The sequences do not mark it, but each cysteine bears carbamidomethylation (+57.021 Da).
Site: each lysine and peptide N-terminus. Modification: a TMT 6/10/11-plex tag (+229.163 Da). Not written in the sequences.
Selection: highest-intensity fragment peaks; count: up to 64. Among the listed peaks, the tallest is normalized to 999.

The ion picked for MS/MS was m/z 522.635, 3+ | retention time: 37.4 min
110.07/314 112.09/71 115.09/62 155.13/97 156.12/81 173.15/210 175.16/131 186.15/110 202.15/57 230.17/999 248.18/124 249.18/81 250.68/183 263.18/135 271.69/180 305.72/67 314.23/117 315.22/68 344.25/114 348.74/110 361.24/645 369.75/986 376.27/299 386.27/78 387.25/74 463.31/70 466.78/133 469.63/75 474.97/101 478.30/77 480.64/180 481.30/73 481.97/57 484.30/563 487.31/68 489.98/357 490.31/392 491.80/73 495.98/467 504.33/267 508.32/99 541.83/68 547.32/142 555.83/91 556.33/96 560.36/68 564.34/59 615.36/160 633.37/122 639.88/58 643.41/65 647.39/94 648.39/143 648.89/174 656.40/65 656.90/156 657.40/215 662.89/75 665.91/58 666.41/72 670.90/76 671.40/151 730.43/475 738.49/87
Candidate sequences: {"RRLT[Phospho]PEQK": "confident"}
Elemental formula: C59[13C]8H119N18[15N]2O20P
Calculated mass: 1564.8856 Da
Intensity explained: 42%
From protein: Protein Shroom3 (SHROOM3, Q8TF72)
Position in protein: 1009-1016
Taxon: Homo sapiens
Neutral mass: 1564.883 Da
Order taken from the database: L3-T4
Assigned peaks: {"112.09": "imm(R-17)", "230.17": "cleaved tag", "263.18": "b(2)-17(2+)", "271.69": "b(2)(2+)", "369.75": "b(4)-98(2+)", "376.27": "y(1)", "386.27": "b(1)", "487.31": "y(2)-17", "489.98": "precursor-98(3+)", "490.31": "precursor-98(3+) M+1", "504.33": "y(2)", "541.83": "y(7)-98(2+)", "615.36": "y(3)-18", "633.37": "y(3)", "730.43": "y(4)", "738.49": "b(4)-98"}

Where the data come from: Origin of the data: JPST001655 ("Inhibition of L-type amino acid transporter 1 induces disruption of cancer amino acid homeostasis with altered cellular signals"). Sample: Homo sapiens. Conditions of this sample: material: biliary tract cancer cells; strain: KKU-100; time: 15 min; extract: Fe(III)-IMAC phosphopeptide enrichment. The protease here was trypsin. Data were collected on Q Exactive.